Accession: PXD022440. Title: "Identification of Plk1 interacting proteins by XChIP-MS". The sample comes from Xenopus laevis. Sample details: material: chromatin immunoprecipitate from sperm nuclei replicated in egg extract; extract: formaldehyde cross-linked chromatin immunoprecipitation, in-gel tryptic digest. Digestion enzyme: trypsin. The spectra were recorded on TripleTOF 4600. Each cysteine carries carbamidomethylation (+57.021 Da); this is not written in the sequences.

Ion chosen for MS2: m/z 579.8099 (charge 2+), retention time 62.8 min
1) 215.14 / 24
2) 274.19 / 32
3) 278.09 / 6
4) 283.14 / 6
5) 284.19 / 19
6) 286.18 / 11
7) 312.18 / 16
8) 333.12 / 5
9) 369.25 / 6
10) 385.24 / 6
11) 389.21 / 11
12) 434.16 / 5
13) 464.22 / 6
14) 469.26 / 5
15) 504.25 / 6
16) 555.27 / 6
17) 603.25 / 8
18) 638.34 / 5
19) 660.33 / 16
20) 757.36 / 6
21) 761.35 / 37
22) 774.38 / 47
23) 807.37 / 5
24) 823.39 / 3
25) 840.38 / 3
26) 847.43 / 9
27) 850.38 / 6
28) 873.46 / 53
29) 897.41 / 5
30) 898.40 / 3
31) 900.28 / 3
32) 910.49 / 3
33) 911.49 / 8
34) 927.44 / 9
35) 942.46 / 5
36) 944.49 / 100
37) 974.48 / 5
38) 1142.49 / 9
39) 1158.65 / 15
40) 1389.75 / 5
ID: TIAVNGVDDVR
P(correct): 99%
Modifications: none | Bond coverage: 7 of 10 | Order taken from the database: T1-I2, G6-V7, V10-R11
Assignments: b2 at 215.14, y2 at 274.19, b3 at 286.18, b4 at 385.24, y3 at 389.21, y9-NH3 2+ at 464.22, y4 at 504.25, y6 at 660.33, y7-NH3 at 757.36, y7 at 774.38, y9-NH3 at 927.44, y9 at 944.49